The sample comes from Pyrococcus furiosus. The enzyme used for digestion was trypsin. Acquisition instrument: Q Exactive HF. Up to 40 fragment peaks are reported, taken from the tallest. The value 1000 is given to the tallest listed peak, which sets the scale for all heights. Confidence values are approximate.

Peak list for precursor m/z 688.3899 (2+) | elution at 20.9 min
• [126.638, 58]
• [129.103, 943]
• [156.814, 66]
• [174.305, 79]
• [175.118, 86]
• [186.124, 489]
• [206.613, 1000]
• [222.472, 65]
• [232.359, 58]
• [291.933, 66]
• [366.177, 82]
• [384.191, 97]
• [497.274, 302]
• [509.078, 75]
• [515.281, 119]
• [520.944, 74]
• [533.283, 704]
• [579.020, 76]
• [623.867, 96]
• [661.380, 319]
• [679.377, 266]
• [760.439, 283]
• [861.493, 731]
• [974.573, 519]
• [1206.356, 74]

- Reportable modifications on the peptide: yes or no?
  Negative.

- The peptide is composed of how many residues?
  It has 12 residues.

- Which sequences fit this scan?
  1. ESGKLTVKPNFR, 99%

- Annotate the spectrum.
  y1	175.12
internal GK	186.12
b4-H2O	384.19
b5-H2O	497.27
b5	515.28
y4	533.28
y11 2+	623.87
y5	661.38
p-H2O 2+	679.38
y6	760.44
y7	861.49
y8	974.57

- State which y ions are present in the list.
  y1, y4, y5, y6, y7, y8 and y11.

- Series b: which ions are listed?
  b5.

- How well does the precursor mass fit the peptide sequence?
  Theory gives m/z 688.3883; the error is then +2.4 ppm.